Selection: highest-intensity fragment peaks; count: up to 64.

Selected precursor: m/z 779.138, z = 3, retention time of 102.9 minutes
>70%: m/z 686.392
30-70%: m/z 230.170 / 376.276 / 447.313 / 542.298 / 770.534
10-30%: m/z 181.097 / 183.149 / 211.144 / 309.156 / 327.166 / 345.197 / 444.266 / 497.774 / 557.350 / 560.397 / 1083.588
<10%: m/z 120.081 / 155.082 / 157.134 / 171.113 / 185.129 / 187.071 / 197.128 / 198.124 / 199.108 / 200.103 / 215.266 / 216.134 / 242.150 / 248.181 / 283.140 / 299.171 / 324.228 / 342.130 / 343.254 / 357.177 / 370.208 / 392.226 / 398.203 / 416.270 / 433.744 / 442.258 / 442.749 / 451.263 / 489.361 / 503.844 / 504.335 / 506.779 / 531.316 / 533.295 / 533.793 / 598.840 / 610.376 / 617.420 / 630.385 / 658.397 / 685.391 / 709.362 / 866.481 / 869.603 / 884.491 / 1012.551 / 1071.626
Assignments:
376.276	y1
447.313	y2
560.397	y3
770.534	y5
869.603	y6
345.197	b1
444.266	b2
557.350	b3
686.392	b4
884.491	b6
1012.551	b7
1083.588	b8
866.481	b6-H2O
416.270	a2
658.397	a4
157.134	int AL-CO
171.113	int AV
181.097	int PT-H2O
183.149	int PI-CO
185.129	int AL
197.128	int VP
199.108	int PT
200.103	int QA
211.144	int PI
299.171	int AGAV
309.156	int PTQ-H2O
324.228	int PIL
327.166	int PTQ
398.203	int PTQA
230.170	tag ion
Interpretation: [TMT6plex]-DVLEPTQALAAGAVPILAK[TMT6plex] (prob. 0.99)
PTMs: a TMT 6/10/11-plex tag on the N-terminus and a TMT 6/10/11-plex tag on K19
Theoretical neutral mass: 2334.3928 Da
Intensity explained: 72%
Protein match: A-kinase anchor protein 12 (Akap12, Q9WTQ5)
Organism: Mus musculus

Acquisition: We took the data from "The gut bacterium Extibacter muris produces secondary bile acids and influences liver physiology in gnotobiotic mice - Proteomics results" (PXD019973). Sample source (organism): Mus musculus. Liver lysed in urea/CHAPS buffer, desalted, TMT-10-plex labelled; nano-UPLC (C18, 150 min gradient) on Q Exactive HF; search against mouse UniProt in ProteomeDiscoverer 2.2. Recorded for this sample: material: liver. Cleavage enzyme: trypsin. The mass spectrometer was Q Exactive HF.